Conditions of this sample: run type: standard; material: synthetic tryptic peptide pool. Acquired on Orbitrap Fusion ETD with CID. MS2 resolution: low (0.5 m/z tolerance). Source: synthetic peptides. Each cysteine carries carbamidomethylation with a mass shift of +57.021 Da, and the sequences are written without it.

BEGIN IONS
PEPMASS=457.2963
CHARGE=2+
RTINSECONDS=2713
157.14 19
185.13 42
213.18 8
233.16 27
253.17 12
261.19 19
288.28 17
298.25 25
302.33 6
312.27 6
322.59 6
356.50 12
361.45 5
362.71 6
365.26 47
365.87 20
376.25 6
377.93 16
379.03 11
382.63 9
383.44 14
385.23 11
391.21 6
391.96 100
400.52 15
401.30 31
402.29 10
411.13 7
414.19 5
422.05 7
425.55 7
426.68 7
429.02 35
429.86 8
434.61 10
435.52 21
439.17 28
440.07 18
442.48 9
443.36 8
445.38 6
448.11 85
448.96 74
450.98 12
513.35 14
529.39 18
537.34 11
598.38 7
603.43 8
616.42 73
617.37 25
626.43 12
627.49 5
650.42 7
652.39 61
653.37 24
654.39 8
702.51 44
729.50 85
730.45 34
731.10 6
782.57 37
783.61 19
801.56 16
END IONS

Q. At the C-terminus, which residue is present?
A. L/I, leucine or isoleucine.

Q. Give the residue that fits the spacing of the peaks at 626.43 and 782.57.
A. The spacing of 156.14 matches arginine (R), whose residue mass is 156.10.

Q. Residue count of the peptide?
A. A total of 8 residues.

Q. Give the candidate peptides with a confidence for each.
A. ALLSQLRI - 99%

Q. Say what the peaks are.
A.
m/z 391.96: b7++
m/z 448.11: prec-H2O++
m/z 729.50: y6
m/z 616.42: y5
m/z 365.26: y6++
m/z 185.13: b2
m/z 782.57: b7
m/z 730.45: y6 M+1
m/z 401.30: y3
m/z 617.37: y5 M+1
m/z 298.25: b3
m/z 783.61: b7 M+1
m/z 157.14: a2
m/z 529.39: y4
m/z 288.28: y2
m/z 513.35: b5
m/z 626.43: b6
m/z 385.23: b4
m/z 402.29: y3 M+1
m/z 598.38: y5-H2O
m/z 422.05: y7++
m/z 627.49: b6 M+1